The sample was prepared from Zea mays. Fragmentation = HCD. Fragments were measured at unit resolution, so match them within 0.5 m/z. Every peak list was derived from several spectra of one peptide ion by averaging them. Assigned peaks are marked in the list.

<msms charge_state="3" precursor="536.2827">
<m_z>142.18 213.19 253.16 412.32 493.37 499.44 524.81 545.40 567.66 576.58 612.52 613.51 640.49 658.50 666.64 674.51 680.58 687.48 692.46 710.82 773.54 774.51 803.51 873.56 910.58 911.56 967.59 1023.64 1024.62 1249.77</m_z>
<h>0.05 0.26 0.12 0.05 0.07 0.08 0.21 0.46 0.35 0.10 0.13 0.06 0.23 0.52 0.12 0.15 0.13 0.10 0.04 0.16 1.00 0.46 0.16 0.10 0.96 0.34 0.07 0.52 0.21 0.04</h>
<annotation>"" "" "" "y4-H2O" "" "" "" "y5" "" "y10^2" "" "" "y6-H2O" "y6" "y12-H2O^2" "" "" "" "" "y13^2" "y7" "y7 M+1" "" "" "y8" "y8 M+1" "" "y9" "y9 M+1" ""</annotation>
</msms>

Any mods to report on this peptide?
No reportable modification.

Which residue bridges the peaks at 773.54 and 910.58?
Between the peaks lies a gap of 137.04, matching histidine (H), for which the residue mass is 137.06.

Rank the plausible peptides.
WATPQLHDIDALAR - confident

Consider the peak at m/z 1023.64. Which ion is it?
m/z 1023.64 is identified as y9, representing the last 9 residues (LHDIDALAR), charge 1+.

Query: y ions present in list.
y5, y6, y7, y8, y9, y10 and y13.

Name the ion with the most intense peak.
The signal at m/z 773.54 is annotated y7: the last 7 residues (DIDALAR), charge 1+.